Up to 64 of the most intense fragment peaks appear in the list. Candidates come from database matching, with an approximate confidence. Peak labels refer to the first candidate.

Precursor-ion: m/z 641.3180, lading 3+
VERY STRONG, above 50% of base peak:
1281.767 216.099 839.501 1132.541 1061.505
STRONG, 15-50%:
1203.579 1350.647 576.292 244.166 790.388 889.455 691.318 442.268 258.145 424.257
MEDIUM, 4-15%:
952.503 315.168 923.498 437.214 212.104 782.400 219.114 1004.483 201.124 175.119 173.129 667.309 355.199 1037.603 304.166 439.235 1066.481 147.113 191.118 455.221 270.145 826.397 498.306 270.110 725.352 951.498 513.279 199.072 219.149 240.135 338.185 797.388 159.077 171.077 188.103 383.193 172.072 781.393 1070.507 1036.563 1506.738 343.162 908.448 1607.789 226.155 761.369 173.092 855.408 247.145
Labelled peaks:
- 175.119: y1
- 338.185: y2
- 439.235: y3
- 576.292: y4
- 691.318: y5
- 790.388: y6
- 889.455: y7
- 1004.483: y8
- 1061.505: y9
- 1203.579: y11
- 1350.647: y12
- 1506.738: y14
- 1607.789: y15
- 216.099: b2
- 315.168: b3
- 667.309: y12-NH3^2+
- 199.072: b2-NH3
- 455.221: b5-H2O
- 188.103: a2
- 159.077: TG internal
- 173.129: VT-CO internal
- 191.118: FA-CO internal
- 201.124: VT internal
- 219.114: FA internal
- 219.149: VF-CO internal
- 240.135: VTG-H2O internal
- 247.145: VF internal
- 258.145: VTG internal
- 304.166: GVF internal
- 343.162: AGDV internal
Peptide matches:
* TNVTGVFAAGDVVDHTYR (99%)
PTMs: none; Formula: C84H128N24O28; Monoisotopic mass: 1920.9330 Da; Cleavages seen: 14 of 17; From protein: Thioredoxin reductase (trxB1, A0ABY3Z495); Residues: 269-286; Observed mass: 1920.932 Da; Order taken from the database: T1-N2, G5-V6

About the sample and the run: Species: Streptomyces rimosus subsp. rimosus. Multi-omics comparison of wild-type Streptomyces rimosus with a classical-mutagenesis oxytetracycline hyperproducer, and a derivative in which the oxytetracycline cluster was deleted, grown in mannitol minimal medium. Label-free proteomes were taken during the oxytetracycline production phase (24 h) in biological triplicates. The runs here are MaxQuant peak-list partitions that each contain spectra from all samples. Sample conditions: material: cells. The sample was digested using trypsin. Run on Q Exactive HF. These are deconvoluted peaks, so an ion of higher charge, the precursor included, can appear at its 1+ m/z.